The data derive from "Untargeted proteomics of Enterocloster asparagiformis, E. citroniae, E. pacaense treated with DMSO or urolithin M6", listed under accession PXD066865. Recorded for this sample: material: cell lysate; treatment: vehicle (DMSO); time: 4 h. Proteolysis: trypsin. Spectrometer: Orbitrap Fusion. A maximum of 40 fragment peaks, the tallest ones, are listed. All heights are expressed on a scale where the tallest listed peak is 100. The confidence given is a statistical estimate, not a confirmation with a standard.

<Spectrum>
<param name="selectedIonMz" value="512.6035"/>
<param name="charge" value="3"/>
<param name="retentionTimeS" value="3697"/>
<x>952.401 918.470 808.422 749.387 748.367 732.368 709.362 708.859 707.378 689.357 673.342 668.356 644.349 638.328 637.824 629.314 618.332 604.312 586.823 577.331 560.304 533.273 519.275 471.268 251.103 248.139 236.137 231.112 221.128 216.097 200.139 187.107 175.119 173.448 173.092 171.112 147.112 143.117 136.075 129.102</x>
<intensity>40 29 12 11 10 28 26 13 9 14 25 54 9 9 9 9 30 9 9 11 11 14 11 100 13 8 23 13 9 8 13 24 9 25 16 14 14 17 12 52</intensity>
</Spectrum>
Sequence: TFRPTEK(cm)FPQAR [40%]
Ions assigned:
- 175.119: y1
- 471.268: y4
- 236.137: y4++
- 618.332: y5
- 644.349: y10++
- 732.368: b6
- 918.470: b7
- 533.273: b8++
- 709.362: y11-NH3++
- 231.112: b2-H2O
- 221.128: a2